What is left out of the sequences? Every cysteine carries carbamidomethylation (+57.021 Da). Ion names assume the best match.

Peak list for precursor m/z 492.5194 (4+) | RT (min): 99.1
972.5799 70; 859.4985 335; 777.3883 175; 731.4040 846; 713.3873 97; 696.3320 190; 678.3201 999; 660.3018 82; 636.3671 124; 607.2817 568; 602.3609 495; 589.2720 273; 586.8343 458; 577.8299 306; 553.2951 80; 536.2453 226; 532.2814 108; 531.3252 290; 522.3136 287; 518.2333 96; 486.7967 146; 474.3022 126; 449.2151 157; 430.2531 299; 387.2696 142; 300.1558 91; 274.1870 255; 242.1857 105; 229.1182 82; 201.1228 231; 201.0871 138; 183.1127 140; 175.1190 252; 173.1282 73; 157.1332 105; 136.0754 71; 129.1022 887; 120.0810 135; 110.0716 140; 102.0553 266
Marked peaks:
* 678.3201 = b7-H2O
* 731.4040 = y7
* 607.2817 = b6-H2O
* 602.3609 = y6
* 586.8343 = y11++
* 859.4985 = y8
* 577.8299 = y11-H2O++
* 430.2531 = y8++
* 531.3252 = y5
* 522.3136 = y10++
* 102.0553 = a1
* 274.1870 = y2
* 175.1190 = y1
* 201.1228 = a2
* 536.2453 = b5-H2O
* 696.3320 = b7
* 777.3883 = b8-H2O
* 449.2151 = b4-H2O
* 486.7967 = y9++
* 387.2696 = y3
* 110.0716 = imm H
* 201.0871 = int. EA
* 474.3022 = y4
* 636.3671 = y12++
* 242.1857 = int. LK
* 713.3873 = y7-H2O
* 300.1558 = int. AVE
* 229.1182 = b2
* 972.5799 = y9
Candidates, best first:
#1 EVTHSAAVEALKEAGSIVR - confident
Modifications: none
Elemental formula: C84H143N25O29
Monoisotopic mass: 1966.0484 Da
Precursor mass error: +0.1 ppm
Bond coverage: 13 of 18
Observed mass: 1966.048 Da
Residues whose order the peaks leave open: E1-V2, T3-A7

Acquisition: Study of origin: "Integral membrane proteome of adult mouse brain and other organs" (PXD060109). Sample organism: Mus musculus. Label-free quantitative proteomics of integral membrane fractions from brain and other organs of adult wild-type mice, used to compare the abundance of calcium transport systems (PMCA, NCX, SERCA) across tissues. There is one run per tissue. Recorded for this sample: genotype: wild type; material: forebrain; extract: integral membrane fraction (carbonate-extracted); time: adult. The proteins had been digested by trypsin.